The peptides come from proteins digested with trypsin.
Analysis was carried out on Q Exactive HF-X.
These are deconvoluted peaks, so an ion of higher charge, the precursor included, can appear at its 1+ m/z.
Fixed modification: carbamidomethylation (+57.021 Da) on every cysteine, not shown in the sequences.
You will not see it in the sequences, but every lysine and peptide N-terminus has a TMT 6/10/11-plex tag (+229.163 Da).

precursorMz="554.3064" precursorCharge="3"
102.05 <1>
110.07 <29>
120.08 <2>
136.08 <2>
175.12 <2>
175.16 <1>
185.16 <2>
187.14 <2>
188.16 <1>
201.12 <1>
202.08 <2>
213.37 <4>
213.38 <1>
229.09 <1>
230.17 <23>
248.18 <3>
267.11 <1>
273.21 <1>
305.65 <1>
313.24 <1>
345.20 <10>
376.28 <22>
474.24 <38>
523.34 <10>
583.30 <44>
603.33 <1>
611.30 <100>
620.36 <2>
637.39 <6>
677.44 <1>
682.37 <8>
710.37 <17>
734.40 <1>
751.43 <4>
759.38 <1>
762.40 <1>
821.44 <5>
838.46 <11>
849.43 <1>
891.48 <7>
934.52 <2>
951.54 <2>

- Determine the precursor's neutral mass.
  Multiplying (m/z − 1.00728) by 3 gives a neutral mass of 1659.897 Da.

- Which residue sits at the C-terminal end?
  The residue is lysine (K).

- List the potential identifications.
  DEHVISNNFK
Confidence: 99%
Other candidates: none

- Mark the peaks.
  immonium E 102.05
immonium H 110.07
immonium F 120.08
internal-IS 201.12
internal-SN 202.08
internal-NN 229.09
tag ion 230.17
internal-EH 267.11
b_1 345.20
y_1 376.28
b_2 474.24
y_2 523.34
a_3 583.30
b_3 611.30
y_3-NH3 620.36
y_3 637.39
a_4 682.37
b_4 710.37
y_4-NH3 734.40
y_4 751.43
y_5-NH3 821.44
y_5 838.46
y_6-NH3 934.52
y_6 951.54